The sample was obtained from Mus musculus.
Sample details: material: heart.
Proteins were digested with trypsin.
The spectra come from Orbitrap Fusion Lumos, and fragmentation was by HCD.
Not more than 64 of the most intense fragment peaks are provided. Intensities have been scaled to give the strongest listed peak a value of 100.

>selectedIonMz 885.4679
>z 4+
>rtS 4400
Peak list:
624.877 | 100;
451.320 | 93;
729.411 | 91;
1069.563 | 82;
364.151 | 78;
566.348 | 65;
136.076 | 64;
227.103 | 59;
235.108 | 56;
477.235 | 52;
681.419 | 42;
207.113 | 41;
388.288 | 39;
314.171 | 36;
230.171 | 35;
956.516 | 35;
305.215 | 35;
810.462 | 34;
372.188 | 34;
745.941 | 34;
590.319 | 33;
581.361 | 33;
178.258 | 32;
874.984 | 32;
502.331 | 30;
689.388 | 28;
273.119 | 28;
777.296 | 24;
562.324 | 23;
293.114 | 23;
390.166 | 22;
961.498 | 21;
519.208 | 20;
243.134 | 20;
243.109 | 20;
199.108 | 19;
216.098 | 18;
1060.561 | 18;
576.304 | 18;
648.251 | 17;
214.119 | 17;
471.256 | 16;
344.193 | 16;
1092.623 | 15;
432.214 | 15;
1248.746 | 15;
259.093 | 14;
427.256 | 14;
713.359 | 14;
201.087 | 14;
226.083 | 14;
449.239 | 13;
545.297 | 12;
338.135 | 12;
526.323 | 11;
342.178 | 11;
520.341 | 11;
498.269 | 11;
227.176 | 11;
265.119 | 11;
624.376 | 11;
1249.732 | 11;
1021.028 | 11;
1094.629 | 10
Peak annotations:
mz,ion
451.320,y(1)
566.348,y(2)
729.411,y(3)
581.361,y(4)^2
1248.746,y(5)
624.877,y(5)^2
681.419,y(6)^2
745.941,y(7)^2
810.462,y(8)^2
874.984,y(9)^2
956.516,y(10)^2
1021.028,y(11)^2
1069.563,y(12)^2
235.108,b(2)
364.151,b(3)
477.235,b(4)
590.319,b(5)
689.388,b(6)
961.498,b(9)
1060.561,b(10)
207.113,a(2)
449.239,a(4)
562.324,a(5)
199.108,int PE-CO
201.087,int AE
214.119,int VN
216.098,int SQ
227.103,int PE
227.176,int LL
243.109,int NQ
243.134,int EL
259.093,int EE
265.119,int EY-CO
273.119,int SQG
293.114,int EY
314.171,int AEL
342.178,int VNQ
372.188,int VSQG
390.166,int PEY
427.256,int AELL
502.331,int SK[+304.2071]-H2O
519.208,int PEYE
520.341,int SK[+304.2071]
648.251,int PEYEE
777.296,int PEYEEE
136.076,immonium Y
305.215,intact tag
First choice: YAELLVSQGVVNQPEYEEEISK[+304.2071]YDK[+304.2071]
Certainty: high, 99%
Elemental formula: C147[13C]14H250N32[15N]4O52
Calculated mass: 3537.8376 Da
Mass error: +1.4 ppm
Backbone bonds with an ion: 19 of 24
From protein: 2-oxoglutarate dehydrogenase complex component E1 (Ogdh, Q60597)
Residues: 540-564
Neutral mass: 3537.842 Da
Residues whose order the peaks leave open: Y1-A2, S7-G9, V11-Q13